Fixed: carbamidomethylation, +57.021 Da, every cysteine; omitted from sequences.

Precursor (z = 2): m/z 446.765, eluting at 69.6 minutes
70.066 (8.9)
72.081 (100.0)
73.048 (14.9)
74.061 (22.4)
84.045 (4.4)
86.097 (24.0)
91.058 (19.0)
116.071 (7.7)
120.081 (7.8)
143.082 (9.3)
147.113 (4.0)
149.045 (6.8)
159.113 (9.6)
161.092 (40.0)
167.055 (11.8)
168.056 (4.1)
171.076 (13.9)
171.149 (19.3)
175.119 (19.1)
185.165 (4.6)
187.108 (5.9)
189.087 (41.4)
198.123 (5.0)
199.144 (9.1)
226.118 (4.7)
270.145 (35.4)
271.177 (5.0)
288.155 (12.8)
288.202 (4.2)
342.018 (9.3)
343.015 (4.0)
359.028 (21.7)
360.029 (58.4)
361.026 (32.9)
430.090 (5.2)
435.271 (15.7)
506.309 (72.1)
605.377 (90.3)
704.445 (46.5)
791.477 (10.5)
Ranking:
#1 TSVVAFLR 99%
Mods: none
Chemical formula: C41H69N11O11
Calculated mass: 891.5178 Da
Share of listed intensity explained: 72%
Bonds covered: 7 of 7
Precursor neutral mass: 891.515 Da
Residues the ladder does not order: none
Ion assignments:
70.066 (8.9) = ?
72.081 (100.0) = imm(V)
73.048 (14.9) = ?
74.061 (22.4) = a1
84.045 (4.4) = ?
86.097 (24.0) = imm(L/I)
91.058 (19.0) = ?
116.071 (7.7) = ?
120.081 (7.8) = imm(F)
143.082 (9.3) = ?
147.113 (4.0) = ?
149.045 (6.8) = ?
159.113 (9.6) = int SV-28
161.092 (40.0) = a2
167.055 (11.8) = ?
168.056 (4.1) = ?
171.076 (13.9) = b2-18
171.149 (19.3) = int VV-28
175.119 (19.1) = y1
185.165 (4.6) = ?
187.108 (5.9) = int SV
189.087 (41.4) = b2
198.123 (5.0) = ?
199.144 (9.1) = int VV
226.118 (4.7) = ?
270.145 (35.4) = b3-18
271.177 (5.0) = y2-17
288.155 (12.8) = b3
288.202 (4.2) = y2
342.018 (9.3) = ?
343.015 (4.0) = ?
359.028 (21.7) = ?
360.029 (58.4) = ?
361.026 (32.9) = ?
430.090 (5.2) = ?
435.271 (15.7) = y3
506.309 (72.1) = y4
605.377 (90.3) = y5
704.445 (46.5) = y6
791.477 (10.5) = y7

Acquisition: organism=Methylocystis hydrogenophila. Sample details: strain: SC2; material: cells. Protein cleavage by trypsin. Which instrument? Q Exactive.